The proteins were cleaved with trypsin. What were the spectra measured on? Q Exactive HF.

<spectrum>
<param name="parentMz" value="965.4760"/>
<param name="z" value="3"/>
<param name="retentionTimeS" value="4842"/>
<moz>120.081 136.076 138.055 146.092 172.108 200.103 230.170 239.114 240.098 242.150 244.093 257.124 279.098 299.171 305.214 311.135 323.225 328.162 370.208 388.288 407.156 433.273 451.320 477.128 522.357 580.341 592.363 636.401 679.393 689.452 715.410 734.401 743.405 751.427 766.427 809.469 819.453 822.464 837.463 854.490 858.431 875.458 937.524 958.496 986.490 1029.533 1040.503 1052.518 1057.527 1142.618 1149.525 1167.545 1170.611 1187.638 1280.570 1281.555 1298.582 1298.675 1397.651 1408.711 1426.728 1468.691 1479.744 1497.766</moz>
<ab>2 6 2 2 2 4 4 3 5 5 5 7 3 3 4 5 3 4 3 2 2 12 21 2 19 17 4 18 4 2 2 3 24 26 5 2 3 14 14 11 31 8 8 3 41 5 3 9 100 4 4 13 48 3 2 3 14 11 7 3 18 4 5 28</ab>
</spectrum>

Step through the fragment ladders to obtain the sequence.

The uncharged mass of the precursor at m/z 965.4760 (3+) is 2893.406 Da.

y-ion ladder, read starting at the C-terminus, from H2O plus a proton (19.018):
y1 451.320: +432.302 = K(+304.21)
y2 522.357: +71.037 = A
y3 636.401: +114.044 = N
y4 751.427: +115.026 = tentatively D
y5 822.464: +71.037 = A
y7 1052.518: +230.054 = tentatively D + D
y8 1167.545: +115.027 = D
y9 1298.582: +131.037 = M
y10 1397.651: +99.069 = V
y11 1468.691: +71.040 = A
Last y ion to MH+: 1425.72 = a stretch of undetermined residues

b series, read from the N-terminus, starting from a proton (1.007):
b1 433.273: +432.266 = Q with the terminal +304.21
b2 580.341: +147.068 = F
b3 743.405: +163.064 = Y
b4 858.431: +115.026 = D
b5 986.490: +128.059 = Q
b6 1057.527: +71.037 = A
b7 1170.611: +113.084 = L/I
b8 1298.675: +128.064 = Q
b9 1426.728: +128.053 = Q
b10 1497.766: +71.038 = A

Result: [TMTpro]-QFYDQALQQAVMD<gap 230.054>A<gap 115.026>NAK[TMTpro], incomplete where a mass is shown. Any L could be I.

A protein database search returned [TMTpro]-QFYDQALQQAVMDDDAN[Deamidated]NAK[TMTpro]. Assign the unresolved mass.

Gap 230.054 -> DD (230.054)
Gap 115.026 -> N[Deamidated] (115.027)
Its calculated mass is 2893.405 Da, and the precursor gives 2893.406.

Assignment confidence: firm
Fragment ions: {"b_6": 1057.527, "b_7": 1170.611, "b_5": 986.490, "b_4": 858.431, "b_10": 1497.766, "y_4": 751.427, "b_3": 743.405, "y_1": 451.320, "y_2": 522.357, "b_9": 1426.728, "y_3": 636.401, "b_2": 580.341, "y_5": 822.464, "y_9": 1298.582, "y_8": 1167.545, "b_1": 433.273, "b_8": 1298.675, "y_7": 1052.518, "y_10": 1397.651, "int. QQ": 257.124, "Imm-Y": 136.076, "int. LQ": 242.150, "int. DQ": 244.093, "b_10-H2O": 1479.744, "a_6": 1029.533, "cleaved tag": 305.214, "y_11": 1468.691, "int. QA": 200.103, "int. QQA": 328.162, "a_7": 1142.618, "y_8-H2O": 1149.525, "a_5": 958.496, "int. LQQ": 370.208, "b_6-NH3": 1040.503, "b_9-H2O": 1408.711, "int. QAV": 299.171, "y_9-NH3": 1281.555, "int. YD": 279.098, "y_4-NH3": 734.401, "int. MDDD": 477.128, "a_3": 715.410, "Imm-F": 120.081, "int. YDQ": 407.156, "y_9-H2O": 1280.570, "int. QA-CO": 172.108}